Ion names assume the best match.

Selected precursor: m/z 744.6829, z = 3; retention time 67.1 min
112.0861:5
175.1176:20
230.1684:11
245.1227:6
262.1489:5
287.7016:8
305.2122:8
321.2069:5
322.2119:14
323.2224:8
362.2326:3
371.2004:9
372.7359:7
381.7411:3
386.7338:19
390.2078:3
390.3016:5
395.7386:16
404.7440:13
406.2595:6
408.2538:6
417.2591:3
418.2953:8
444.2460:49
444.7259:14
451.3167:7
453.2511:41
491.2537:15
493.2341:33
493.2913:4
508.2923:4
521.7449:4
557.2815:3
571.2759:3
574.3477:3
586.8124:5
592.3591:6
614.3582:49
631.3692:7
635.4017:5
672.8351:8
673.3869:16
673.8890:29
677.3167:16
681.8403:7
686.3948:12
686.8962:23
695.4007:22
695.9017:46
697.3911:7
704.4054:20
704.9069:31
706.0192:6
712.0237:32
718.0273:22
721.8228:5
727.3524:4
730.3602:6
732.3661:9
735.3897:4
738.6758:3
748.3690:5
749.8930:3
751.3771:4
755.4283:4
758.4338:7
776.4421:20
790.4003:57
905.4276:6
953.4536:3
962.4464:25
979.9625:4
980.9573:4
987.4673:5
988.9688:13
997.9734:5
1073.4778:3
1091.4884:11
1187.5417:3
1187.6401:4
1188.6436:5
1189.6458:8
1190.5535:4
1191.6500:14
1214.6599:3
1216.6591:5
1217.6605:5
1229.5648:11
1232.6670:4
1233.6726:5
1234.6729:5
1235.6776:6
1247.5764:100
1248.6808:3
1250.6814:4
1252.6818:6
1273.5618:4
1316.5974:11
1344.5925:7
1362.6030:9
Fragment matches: y(1) +R (175.1176); y(2) +S (262.1489); y(3) +Q (390.2078); y(4) +T (491.2537); y(6) +GE (677.3167); y(7) +L (790.4003); y(8) +D (905.4276); y(9) +G (962.4464); y(10) +E (1091.4884); y(11) +V (1190.5535); y(12) +G (1247.5764); y(13) +D (1362.6030); b(1) +(tmtpro)-L (418.2953); b(2)++ +R (287.7016); b(3)++ +S(ph) (371.2004); b(5)++ +ED (493.2341); b(6)++ +G (521.7449); b(7)++ +V (571.2759); b(10)++ +EGD (721.8228); y(2)-NH3 (245.1227); y(10)-H2O (1073.4778); y(12)-H2O (1229.5648); y(13)-H2O (1344.5925); b(3)-H3PO4++ (322.2119); b(4)-H3PO4++ (386.7338); b(5)-H3PO4++ (444.2460); b(8)-H3PO4++ (586.8124); b(10)-H3PO4++ (672.8351); a(1) (390.3016); prec-H3PO4+++ (712.0237); prec-H2O+++ (738.6758); immonium R-NH3 (112.0861); cleaved tag (305.2122)
Likeliest peptide: (tmtpro)-LRS(ph)EDGVEGDLGETQSR
Chance of being right: 99%
Next best: none in contention
Error: -5.5 ppm
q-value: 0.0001
Neutral mass: 2231.027 Da
Order not shown by the fragments: G12-E13

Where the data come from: Enzyme: trypsin. Precursors were fragmented using HCD.